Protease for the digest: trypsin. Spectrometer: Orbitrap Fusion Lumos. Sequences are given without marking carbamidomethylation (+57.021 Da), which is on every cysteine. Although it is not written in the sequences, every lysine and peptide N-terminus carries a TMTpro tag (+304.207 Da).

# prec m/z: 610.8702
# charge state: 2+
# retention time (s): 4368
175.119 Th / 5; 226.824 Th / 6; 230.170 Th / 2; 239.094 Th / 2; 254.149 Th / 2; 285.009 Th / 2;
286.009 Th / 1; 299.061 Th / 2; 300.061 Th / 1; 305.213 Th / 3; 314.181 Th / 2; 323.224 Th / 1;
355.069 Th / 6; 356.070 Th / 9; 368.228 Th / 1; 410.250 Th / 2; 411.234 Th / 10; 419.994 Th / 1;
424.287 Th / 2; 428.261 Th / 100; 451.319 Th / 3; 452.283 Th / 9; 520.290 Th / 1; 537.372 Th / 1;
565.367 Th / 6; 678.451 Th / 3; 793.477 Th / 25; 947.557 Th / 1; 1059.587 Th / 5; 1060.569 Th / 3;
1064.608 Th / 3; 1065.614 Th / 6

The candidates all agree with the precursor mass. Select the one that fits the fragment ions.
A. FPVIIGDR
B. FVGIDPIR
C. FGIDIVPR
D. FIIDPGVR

D.

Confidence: almost certain, 99%
Peak identities: y1 175.12, internal PGV 254.15, tag ion 305.21, y3-NH3 314.18, y4-H2O 410.25, y4-NH3 411.23, a1 424.29, y4 428.26, b1 452.28, a2 537.37, b2 565.37, b3 678.45, b4 793.48, b6 947.56